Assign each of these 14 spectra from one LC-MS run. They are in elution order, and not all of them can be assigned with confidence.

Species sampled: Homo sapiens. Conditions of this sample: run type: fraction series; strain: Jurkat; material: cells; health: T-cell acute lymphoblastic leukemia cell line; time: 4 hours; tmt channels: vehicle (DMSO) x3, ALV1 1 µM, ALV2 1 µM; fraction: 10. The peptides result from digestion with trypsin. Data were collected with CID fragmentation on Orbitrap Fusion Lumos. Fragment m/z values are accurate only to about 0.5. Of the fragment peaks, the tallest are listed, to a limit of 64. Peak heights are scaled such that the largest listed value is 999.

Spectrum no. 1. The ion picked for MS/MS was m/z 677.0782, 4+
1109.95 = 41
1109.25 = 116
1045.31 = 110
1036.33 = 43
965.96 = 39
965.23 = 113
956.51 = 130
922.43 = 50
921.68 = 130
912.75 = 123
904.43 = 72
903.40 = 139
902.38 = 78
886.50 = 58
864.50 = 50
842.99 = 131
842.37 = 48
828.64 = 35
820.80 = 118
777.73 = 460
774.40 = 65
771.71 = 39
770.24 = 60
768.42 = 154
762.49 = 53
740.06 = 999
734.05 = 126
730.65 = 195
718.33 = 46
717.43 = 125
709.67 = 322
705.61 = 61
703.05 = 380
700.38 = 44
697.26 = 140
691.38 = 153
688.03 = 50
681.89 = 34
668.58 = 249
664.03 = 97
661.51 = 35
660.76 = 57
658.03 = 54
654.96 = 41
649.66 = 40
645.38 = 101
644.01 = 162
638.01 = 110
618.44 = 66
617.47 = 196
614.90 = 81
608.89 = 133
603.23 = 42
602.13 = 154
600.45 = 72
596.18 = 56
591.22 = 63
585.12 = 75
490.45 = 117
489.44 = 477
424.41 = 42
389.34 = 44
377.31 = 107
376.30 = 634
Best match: [TMT6plex]-ENEN[Deamidated]GEYTEHLHSASC[Carbamidomethyl]QIK[TMT6plex]
Certainty: likely
Other contenders: [TMT6plex]-EN[Deamidated]ENGEYTEHLHSASC[Carbamidomethyl]QIK[TMT6plex] - unlikely
Organism: Homo sapiens
Annotated peaks under the best match:
740.06  b17 3+
376.30  y1
489.44  y2
617.47  y3
697.26  b16 3+ or y10-NH3 2+
903.40  b6
921.68  b14 2+
717.43  b4 or b10 2+
820.80  y12 2+
490.45  y2 13C
1109.25  b17 2+
965.23  b15 2+
1045.31  b16 2+
377.31  y1 13C
664.03  y15 3+
614.90  b14 3+
904.43  b6 13C
600.45  y3-NH3
618.44  y3 13C
774.40  b5
705.61  y10 2+
864.50  y5
842.37  b12 2+
700.38  b4-NH3
389.34  y4 2+

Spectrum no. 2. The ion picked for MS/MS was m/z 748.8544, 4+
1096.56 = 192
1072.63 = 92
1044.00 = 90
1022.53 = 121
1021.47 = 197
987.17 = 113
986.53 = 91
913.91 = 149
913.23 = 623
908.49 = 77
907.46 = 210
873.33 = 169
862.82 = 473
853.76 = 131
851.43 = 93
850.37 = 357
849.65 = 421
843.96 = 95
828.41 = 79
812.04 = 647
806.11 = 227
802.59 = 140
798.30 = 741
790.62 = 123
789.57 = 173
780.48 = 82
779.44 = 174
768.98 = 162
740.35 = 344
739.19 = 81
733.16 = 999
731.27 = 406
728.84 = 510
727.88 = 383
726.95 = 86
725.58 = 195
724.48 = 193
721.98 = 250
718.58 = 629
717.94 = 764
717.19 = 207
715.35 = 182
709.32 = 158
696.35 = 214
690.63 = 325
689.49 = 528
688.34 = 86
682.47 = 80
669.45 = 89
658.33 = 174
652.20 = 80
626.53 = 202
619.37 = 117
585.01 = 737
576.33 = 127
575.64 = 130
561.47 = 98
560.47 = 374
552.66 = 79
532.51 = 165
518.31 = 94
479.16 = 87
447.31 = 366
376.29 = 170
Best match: [TMT6plex]-C[Carbamidomethyl]QTC[Carbamidomethyl]AGNM[Oxidation]TEC[Carbamidomethyl]PGHFGHIELAK[TMT6plex]
Certainty: confident
Other contenders: none found
Modified residues: a TMT 6/10/11-plex tag on the N-terminus, carbamidomethylation on C1, carbamidomethylation on C4, oxidation on M8, carbamidomethylation on C11 and a TMT 6/10/11-plex tag on K22 | Organism: Homo sapiens
Annotated peaks:
717.94  y11 2+
798.30  y12 2+
812.04  b19 3+
913.23  y14 2+
689.49  y4
862.82  y13 2+
849.65  b20 3+
731.27  b17 3+
560.47  y3
447.31  y2
850.37  b5
696.35  y16 3+
907.46  b6
1021.47  b7
715.35  y17 3+
658.33  y15 3+
779.44  b4
376.29  y1
802.59  y5
1022.53  b7 13C
619.37  b3
561.47  y3 13C
518.31  b2
851.43  b5 13C
986.53  y15 2+
1044.00  y16 2+
669.45  y10 2+
780.48  b4 13C
828.41  b12 2+
908.49  b6 13C

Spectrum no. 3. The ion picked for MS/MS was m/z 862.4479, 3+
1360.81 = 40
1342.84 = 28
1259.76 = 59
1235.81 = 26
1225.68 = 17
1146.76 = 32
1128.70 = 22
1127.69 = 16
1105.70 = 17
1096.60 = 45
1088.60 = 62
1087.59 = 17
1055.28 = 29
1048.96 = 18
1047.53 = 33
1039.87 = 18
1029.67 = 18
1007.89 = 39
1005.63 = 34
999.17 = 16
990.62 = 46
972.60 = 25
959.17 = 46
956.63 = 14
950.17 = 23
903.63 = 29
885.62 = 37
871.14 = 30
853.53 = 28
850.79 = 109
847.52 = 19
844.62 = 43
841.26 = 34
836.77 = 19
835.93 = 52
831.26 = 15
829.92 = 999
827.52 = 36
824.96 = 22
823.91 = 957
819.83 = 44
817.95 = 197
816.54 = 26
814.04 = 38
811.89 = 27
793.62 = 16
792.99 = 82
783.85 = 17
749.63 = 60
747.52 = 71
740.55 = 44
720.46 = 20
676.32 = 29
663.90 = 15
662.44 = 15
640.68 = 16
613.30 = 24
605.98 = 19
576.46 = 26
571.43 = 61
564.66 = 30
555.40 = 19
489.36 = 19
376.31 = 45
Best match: [TMT6plex]-LIDSSGSASVLTHSSS[Phospho]GNSLK[TMT6plex]
Certainty: possible
Other contenders: [TMT6plex]-LIDSSGSASVLTHSS[Phospho]SGNSLK[TMT6plex] - unlikely; [TMT6plex]-LIDSSGSASVLTHS[Phospho]SSGNSLK[TMT6plex] - unlikely
Organism: Homo sapiens
Annotated peaks under the best match:
829.92  precursor-H3PO4 3+
792.99  b14 2+
747.52  y5
1088.60  y8
571.43  b3
749.63  b13 2+
1259.76  b11
990.62  y8-H3PO4
959.17  y18-H3PO4 2+
1096.60  b20-H2O 2+
376.31  y1
1360.81  b12
827.52  b15-H2O 2+
1005.63  b18 2+
1047.53  b9
1146.76  b10
871.14  b16-H3PO4 2+
903.63  y7-H3PO4
1342.84  b12-H2O
816.54  y6-H3PO4
576.46  y3
1128.70  b10-H2O
720.46  y11 2+
1127.69  y9-H3PO4

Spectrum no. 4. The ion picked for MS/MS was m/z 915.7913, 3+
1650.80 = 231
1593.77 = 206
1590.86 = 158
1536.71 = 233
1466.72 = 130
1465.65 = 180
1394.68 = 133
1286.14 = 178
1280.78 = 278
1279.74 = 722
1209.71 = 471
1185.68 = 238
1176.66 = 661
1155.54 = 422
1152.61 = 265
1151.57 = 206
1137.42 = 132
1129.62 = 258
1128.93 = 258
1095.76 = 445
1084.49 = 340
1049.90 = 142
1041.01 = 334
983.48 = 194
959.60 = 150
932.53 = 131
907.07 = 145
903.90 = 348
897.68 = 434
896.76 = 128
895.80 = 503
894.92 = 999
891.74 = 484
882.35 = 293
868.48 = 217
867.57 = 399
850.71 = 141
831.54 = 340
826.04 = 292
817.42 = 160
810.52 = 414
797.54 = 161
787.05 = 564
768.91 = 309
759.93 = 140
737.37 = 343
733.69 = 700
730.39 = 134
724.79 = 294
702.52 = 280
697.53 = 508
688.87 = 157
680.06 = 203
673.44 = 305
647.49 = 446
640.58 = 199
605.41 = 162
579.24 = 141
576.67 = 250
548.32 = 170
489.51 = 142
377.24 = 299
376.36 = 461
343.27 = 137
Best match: [TMT6plex]-FPGAAN[Deamidated]GSSC[Carbamidomethyl]GSAAAGGPTSYGTLK[TMT6plex]
Certainty: probable
Other contenders: none found
Modified residues: a TMT 6/10/11-plex tag on the N-terminus, deamidation on N6, carbamidomethylation on C10 and a TMT 6/10/11-plex tag on K25 | Organism: Homo sapiens
Annotated peaks:
733.69  b14 2+
1209.71  y10
376.36  y1
647.49  y4
1095.76  y8
897.68  y6
810.52  y5
1041.01  b21-H2O 2+
768.91  b15 2+
673.44  b5
826.04  b17 2+
1280.78  y11
1152.61  y9
1128.93  b23 2+
1536.71  b15
1650.80  b17
1151.57  a10
1593.77  b16
1465.65  b14
548.32  y8 2+
605.41  y10 2+
797.54  b16 2+
688.87  b13-H2O 2+
959.60  b20-H2O 2+
489.51  y2
1049.90  b21 2+
759.93  b15-H2O 2+
1394.68  b13
932.53  b8
1466.72  b14 13C

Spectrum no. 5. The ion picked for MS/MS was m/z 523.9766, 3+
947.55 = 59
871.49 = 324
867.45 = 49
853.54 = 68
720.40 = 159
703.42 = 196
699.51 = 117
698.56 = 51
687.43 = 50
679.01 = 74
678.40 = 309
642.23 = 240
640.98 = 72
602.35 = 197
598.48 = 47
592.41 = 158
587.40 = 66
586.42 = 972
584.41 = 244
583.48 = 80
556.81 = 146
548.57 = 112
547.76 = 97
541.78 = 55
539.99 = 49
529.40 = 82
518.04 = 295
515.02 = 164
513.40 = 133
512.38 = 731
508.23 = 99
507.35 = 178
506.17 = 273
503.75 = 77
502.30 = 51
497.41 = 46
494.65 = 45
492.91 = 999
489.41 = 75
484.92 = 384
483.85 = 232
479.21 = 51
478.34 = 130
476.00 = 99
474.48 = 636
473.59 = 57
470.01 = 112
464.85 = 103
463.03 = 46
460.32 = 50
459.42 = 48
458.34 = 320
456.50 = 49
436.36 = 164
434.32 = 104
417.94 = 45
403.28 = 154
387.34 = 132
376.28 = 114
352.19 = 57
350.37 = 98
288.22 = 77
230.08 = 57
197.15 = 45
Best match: [TMT6plex]-AVLENN[Deamidated]LGAAVLR
Certainty: possible
Other contenders: [TMT6plex]-AVLEN[Deamidated]NLGAAVLR - possible
Organism: Homo sapiens
Annotated peaks under the best match:
492.91  b7 2+
586.42  y6
512.38  b8-H2O 2+ or y5-NH3
871.49  b6
458.34  y4
518.04  precursor-H2O 3+
642.23  b11 2+
483.85  b7-H2O 2+
436.36  b6 2+
592.41  b10 2+
556.81  b9 2+
387.34  y3
699.51  y7
464.85  y9 2+
350.37  y7 2+
529.40  y5
583.48  b10-H2O 2+
288.22  y2
853.54  b6-H2O
587.40  y6 13C
698.56  b12 2+
459.42  y4 13C

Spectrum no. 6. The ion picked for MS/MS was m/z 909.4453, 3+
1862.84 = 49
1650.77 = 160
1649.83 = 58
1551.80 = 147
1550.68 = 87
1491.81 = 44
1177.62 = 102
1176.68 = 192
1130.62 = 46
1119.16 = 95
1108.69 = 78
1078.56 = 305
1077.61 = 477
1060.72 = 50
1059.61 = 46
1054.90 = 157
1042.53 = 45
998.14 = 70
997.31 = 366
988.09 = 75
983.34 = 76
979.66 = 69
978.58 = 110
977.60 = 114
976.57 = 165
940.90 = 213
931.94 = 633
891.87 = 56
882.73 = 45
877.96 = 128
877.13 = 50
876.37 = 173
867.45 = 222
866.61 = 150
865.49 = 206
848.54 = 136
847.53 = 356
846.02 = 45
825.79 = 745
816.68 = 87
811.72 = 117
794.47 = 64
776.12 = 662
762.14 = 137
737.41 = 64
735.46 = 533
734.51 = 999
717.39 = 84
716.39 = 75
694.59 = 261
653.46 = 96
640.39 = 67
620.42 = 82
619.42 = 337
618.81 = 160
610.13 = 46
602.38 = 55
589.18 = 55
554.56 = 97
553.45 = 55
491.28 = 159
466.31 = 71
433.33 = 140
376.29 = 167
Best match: [TMT6plex]-VHSPSGALEEC[Trioxidation]YVTEIDQDK[TMT6plex]
Certainty: probable
Other contenders: none found
Modified residues: a TMT 6/10/11-plex tag on the N-terminus, trioxidation on C11 and a TMT 6/10/11-plex tag on K20 | Organism: Homo sapiens
Annotated peaks:
734.51  y4
825.79  b13 2+
776.12  b12 2+
735.46  y4 13C
1077.61  y7
997.31  b16 2+
847.53  y5
619.42  y3
1078.56  y7 13C
694.59  b11 2+
940.90  b15 2+
865.49  b7
1176.68  y8
876.37  b14 2+
376.29  y1
976.57  y6
618.81  b10 2+
491.28  y2
1054.90  b17 2+
433.33  b7 2+
848.54  y5 13C
977.60  y6 13C
1177.62  y8 13C
554.56  b9 2+
1550.68  b12
816.68  b13-H2O 2+
717.39  y4-NH3
620.42  y3 13C
716.39  y4-H2O
988.09  b16-H2O 2+
466.31  b2
794.47  b6
1649.83  b13
602.38  y3-NH3
553.45  b3
1060.72  y7-NH3
1059.61  y7-H2O

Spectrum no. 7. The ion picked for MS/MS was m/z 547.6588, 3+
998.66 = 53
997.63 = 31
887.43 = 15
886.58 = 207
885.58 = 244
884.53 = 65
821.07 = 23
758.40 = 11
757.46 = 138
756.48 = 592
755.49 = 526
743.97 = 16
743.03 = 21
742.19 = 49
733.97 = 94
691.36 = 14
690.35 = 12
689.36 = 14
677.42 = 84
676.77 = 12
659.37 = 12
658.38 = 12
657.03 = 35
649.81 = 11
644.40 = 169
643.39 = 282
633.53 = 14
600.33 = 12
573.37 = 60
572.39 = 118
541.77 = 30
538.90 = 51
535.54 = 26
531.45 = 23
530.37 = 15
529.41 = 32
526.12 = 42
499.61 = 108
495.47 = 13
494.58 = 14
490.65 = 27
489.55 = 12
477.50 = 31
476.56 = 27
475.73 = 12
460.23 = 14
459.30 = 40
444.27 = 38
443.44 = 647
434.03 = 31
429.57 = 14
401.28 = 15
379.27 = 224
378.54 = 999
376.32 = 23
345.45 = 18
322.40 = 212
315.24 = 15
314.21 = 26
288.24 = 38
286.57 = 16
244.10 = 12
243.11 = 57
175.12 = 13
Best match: [TMT6plex]-TQIALEPEQILR as its M+1 isotope
Certainty: confident
Other contenders: none found
Modified residues: a TMT 6/10/11-plex tag on the N-terminus | Organism: Homo sapiens
Annotated peaks:
378.54  y6 2+
443.44  b6 2+
756.48  b5
755.49  y6
643.39  b4
885.58  b6
322.40  b4 2+
757.46  b5 13C
572.39  b3
499.61  y8 2+
884.53  y7
573.37  b3 13C
459.30  b2
288.24  y2
529.41  y4
997.63  y8
530.37  y4 13C
460.23  b2 13C

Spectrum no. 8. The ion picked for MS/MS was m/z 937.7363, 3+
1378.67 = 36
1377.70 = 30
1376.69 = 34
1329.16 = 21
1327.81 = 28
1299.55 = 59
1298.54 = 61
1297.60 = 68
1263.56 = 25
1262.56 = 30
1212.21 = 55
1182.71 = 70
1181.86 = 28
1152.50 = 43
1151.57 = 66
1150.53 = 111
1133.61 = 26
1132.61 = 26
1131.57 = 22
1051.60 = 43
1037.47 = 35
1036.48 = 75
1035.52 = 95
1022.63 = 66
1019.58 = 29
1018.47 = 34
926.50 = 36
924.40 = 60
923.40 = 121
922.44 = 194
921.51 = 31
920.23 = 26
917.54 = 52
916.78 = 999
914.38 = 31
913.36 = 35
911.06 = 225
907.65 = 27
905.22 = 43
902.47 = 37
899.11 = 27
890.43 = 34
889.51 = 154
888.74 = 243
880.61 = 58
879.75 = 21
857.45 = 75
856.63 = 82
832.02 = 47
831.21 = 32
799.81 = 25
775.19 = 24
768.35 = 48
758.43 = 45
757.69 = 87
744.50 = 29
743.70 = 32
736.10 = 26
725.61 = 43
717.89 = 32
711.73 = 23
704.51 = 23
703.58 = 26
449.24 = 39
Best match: [TMT6plex]-EFM[Oxidation]DSYLMNHFDLPTC[Carbamidomethyl]DNC[Carbamidomethyl]R as its M+1 isotope
Certainty: probable
Other contenders: [TMT6plex]-EFM[Oxidation]DSYLMN[Deamidated]HFDLPTC[Carbamidomethyl]DNC[Carbamidomethyl]R - unlikely
Modified residues: a TMT 6/10/11-plex tag on the N-terminus, oxidation on M3, carbamidomethylation on C16 and carbamidomethylation on C19 | Organism: Homo sapiens
Annotated peaks under the best match:
888.74  b12 2+
922.44  y7
923.40  y7 13C
1150.53  y9
1035.52  y8
757.69  b10 2+
1036.48  y8 13C
1297.60  y10
1151.57  y9 13C
1298.54  y10 13C
768.35  b4
449.24  y3
1376.69  b9
717.89  y11 2+
1377.70  b9 13C
1262.56  b8
1263.56  b8 13C
1131.57  b7

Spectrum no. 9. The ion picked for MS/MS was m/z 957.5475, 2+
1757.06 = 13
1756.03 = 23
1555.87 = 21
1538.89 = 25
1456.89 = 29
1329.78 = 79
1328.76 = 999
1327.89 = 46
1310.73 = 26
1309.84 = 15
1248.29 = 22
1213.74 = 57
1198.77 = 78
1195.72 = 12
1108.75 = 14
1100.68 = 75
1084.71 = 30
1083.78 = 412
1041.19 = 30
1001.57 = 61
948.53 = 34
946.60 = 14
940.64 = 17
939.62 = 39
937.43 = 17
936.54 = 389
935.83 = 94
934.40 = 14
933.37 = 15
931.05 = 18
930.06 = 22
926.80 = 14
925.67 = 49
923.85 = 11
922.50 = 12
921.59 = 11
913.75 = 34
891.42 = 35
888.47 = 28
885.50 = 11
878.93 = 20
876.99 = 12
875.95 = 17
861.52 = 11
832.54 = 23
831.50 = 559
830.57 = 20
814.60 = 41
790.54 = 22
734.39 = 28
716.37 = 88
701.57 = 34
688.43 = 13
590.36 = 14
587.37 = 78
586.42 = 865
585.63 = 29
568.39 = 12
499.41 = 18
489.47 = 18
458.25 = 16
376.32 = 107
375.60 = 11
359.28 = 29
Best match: [TMT6plex]-EVEEN[Deamidated]GIVLDPLK[TMT6plex]
Certainty: confident
Other contenders: none found
Modified residues: a TMT 6/10/11-plex tag on the N-terminus, deamidation on N5 and a TMT 6/10/11-plex tag on K13 | Organism: Homo sapiens
Annotated peaks:
1328.76  b10
586.42  y3
831.50  b5
1083.78  y8
376.32  y1
716.37  b4
1329.78  b10 13C
1198.77  y9
587.37  b3
1100.68  b8
1001.57  b7
1213.74  b9
1327.89  y10
814.60  y5
701.57  y4
948.53  precursor-H2O 2+
913.75  y6
1084.71  y8 13C
1456.89  y11
888.47  b6
832.54  b5 13C
1555.87  y12
489.47  y2
1309.84  y10-H2O
1195.72  b9-H2O

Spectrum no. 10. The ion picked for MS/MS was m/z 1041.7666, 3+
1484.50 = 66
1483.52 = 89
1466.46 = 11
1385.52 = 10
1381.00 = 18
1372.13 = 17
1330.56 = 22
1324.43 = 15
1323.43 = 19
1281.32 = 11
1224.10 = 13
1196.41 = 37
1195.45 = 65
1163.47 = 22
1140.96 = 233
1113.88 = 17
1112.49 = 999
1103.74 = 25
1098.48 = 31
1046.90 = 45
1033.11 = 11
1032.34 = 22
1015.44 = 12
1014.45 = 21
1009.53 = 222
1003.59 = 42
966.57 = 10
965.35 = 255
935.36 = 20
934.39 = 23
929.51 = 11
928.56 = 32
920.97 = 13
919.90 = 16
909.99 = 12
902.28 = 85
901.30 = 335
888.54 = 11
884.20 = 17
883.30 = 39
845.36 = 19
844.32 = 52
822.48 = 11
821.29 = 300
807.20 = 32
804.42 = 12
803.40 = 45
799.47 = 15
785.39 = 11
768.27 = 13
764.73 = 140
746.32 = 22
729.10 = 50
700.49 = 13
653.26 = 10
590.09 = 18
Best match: [TMT6plex]-ENQVVELHYDAIC[Carbamidomethyl]QYMGPS[Phospho]DTDDD
Certainty: likely
Other contenders: [TMT6plex]-ENQVVELHYDAIC[Carbamidomethyl]QYMGPSDT[Phospho]DDD - unlikely
Organism: Homo sapiens
Annotated peaks under the best match:
1112.49  b16 2+
901.30  y8
821.29  b12 2+
965.35  b14 2+
1140.96  b17 2+
1009.53  precursor-H3PO4 3+
764.73  b11 2+
1483.52  y12
902.28  y8 13C
1484.50  y12 13C
1195.45  y10
844.32  y7
803.40  y8-H3PO4
883.30  y8-H2O
1196.41  y10 13C
928.56  b6
1098.48  y18 2+
934.39  y9-H3PO4
1032.34  y9
746.32  y7-H3PO4
1014.45  y9-H2O
845.36  y7 13C
884.20  y8-H2O 13C
804.42  y8-H3PO4 13C
1015.44  y9-H2O 13C
929.51  b6 13C
1385.52  y12-H3PO4

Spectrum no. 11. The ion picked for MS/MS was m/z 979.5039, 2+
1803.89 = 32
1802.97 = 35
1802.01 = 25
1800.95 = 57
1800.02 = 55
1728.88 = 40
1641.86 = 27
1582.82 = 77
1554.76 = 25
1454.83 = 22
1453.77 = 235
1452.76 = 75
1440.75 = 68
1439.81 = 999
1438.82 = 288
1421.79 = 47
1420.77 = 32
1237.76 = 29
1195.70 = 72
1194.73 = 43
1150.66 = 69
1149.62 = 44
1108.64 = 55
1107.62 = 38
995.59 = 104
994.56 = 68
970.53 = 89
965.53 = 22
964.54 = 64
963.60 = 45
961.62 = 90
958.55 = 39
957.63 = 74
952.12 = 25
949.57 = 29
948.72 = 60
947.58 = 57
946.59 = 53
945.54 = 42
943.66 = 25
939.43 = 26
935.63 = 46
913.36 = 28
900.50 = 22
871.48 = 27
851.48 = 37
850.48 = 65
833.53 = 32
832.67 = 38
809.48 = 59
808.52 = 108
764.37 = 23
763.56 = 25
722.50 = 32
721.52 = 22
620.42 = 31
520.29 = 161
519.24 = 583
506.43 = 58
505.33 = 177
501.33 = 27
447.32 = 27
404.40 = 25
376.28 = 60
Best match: [TMT6plex]-SSDPFSLWSTDEK[TMT6plex] as its M+1 isotope
Certainty: confident
Other contenders: none found
Modified residues: a TMT 6/10/11-plex tag on the N-terminus and a TMT 6/10/11-plex tag on K13 | Organism: Homo sapiens
Annotated peaks:
519.24  b3
1438.82  y10
505.33  y2
520.29  b3 13C
808.52  y5
1452.76  b11
994.56  y6
850.48  b6
809.48  y5 13C
506.43  y2 13C
1421.79  y10-NH3
935.63  a7
963.60  b7
1149.62  b8
1194.73  y8
945.54  b7-H2O
1107.62  y7
851.48  b6 13C
1420.77  y10-H2O
620.42  y3
501.33  b3-H2O
763.56  b5
404.40  b2
721.52  y4

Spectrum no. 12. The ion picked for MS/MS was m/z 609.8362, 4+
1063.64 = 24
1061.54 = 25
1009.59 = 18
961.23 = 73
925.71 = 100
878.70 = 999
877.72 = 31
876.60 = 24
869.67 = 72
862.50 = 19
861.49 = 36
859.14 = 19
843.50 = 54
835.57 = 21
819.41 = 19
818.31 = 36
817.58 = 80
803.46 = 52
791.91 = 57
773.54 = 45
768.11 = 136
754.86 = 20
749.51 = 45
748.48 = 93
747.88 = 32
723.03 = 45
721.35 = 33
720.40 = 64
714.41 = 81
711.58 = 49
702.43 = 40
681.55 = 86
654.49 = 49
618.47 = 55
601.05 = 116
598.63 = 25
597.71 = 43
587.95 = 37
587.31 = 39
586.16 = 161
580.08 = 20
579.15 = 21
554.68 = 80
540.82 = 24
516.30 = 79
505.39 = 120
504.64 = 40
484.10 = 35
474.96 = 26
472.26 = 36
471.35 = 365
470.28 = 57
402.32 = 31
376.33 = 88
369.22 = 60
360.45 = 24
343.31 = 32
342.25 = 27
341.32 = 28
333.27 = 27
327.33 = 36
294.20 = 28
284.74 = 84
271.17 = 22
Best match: [TMT6plex]-LQPLPLTHYELVTDAFGHR
Certainty: confident
Other contenders: none found
Modified residues: a TMT 6/10/11-plex tag on the N-terminus | Organism: Homo sapiens | Termini: one end was not made by the enzyme
Annotated peaks:
878.70  y15 2+
471.35  b2
586.16  y15 3+
768.11  b11 2+
925.71  b14 2+
376.33  y10-H2O 3+
681.55  b4
284.74  b3 2+
817.58  b12 2+
516.30  y4
961.23  b15 2+
369.22  y3
803.46  y7
711.58  b10 2+
654.49  y11 2+
773.54  y13 2+
723.03  y12 2+
472.26  b2 13C
343.31  b1

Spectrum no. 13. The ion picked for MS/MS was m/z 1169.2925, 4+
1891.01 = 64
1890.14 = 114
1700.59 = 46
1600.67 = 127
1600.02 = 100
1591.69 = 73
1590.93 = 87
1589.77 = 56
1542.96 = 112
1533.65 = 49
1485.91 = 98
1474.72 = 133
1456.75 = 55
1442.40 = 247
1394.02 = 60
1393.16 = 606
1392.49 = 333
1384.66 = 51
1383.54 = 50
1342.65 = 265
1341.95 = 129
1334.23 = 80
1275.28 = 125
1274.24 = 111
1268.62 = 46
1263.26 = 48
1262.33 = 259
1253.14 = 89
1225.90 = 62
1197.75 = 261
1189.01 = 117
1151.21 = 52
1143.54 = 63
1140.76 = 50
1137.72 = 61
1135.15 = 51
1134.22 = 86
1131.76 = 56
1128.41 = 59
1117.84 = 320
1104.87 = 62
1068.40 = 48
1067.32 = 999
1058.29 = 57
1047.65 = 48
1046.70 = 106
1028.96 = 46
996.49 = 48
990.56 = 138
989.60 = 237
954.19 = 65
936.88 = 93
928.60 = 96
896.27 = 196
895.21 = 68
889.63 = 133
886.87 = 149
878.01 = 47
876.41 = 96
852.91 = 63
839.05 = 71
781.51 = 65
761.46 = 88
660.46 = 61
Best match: [TMT6plex]-STELTDLGLDSLDNSVTC[Carbamidomethyl]EC[Carbamidomethyl]TPEETDSSENNLHADFAK[TMT6plex] as its M+1 isotope
Certainty: possible
Other contenders: [TMT6plex]-STELTDLGLDSLDN[Deamidated]SVTC[Carbamidomethyl]EC[Carbamidomethyl]TPEETDSSENNLHADFAK[TMT6plex] - unlikely
Organism: Homo sapiens
Annotated peaks under the best match:
1067.32  y26 3+ or y17 2+
1392.49  y22 2+
1117.84  y18 2+
1197.75  y19 2+
1262.33  y20 2+ or b21-H2O 2+
1442.40  y23 2+
989.60  b7
990.56  b7 13C
1474.72  y11 or b12
1341.95  y21 2+
1189.01  y19-NH3 2+ or y19-H2O 2+
1890.14  b16
1542.96  y25 2+
1046.70  b8
1600.02  y26 2+ or b27 2+
1485.91  y24 2+
876.41  b6
1253.14  y20-H2O 2+
761.46  b5
1134.22  y28 3+
839.05  y13 2+
895.21  y21 3+
954.19  y15 2+
781.51  y12 2+
1891.01  b16 13C
660.46  b4
1589.77  b13
1140.76  b19 2+
1533.65  y25-H2O 2+
1047.65  b8 13C
1700.59  y28 2+
1028.96  y25 3+

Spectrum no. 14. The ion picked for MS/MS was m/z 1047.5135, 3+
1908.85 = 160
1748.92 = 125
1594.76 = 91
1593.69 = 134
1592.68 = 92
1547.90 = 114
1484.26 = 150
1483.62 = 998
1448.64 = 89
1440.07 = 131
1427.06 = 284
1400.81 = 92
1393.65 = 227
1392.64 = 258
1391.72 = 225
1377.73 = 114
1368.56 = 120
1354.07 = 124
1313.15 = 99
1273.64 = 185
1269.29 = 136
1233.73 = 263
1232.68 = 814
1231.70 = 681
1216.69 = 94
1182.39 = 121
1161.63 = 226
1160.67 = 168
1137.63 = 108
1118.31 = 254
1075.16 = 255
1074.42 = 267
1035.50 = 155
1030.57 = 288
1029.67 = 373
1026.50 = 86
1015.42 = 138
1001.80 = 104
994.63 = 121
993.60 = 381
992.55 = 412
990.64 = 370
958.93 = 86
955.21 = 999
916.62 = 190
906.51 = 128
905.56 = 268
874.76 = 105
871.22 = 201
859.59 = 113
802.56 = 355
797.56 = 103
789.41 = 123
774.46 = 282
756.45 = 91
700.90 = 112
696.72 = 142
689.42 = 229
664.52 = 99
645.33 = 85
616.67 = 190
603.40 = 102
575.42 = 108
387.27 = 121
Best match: [TMT6plex]-SPYSLGASPAAPAFGGSPASSMEDASEVIR as its M+2 isotope
Certainty: probable
Other contenders: none found
Modified residues: a TMT 6/10/11-plex tag on the N-terminus | Organism: Homo sapiens
Annotated peaks:
1232.68  b24 2+
1231.70  b11
992.55  b8
802.56  b15 2+
905.56  b7
1074.42  y22 2+
1391.72  y13
1160.67  b10
696.72  y13 2+
906.51  b7 13C
789.41  y7
387.27  y3
874.76  b17 2+
603.40  y5
664.52  b4
1592.68  y16
958.93  b19 2+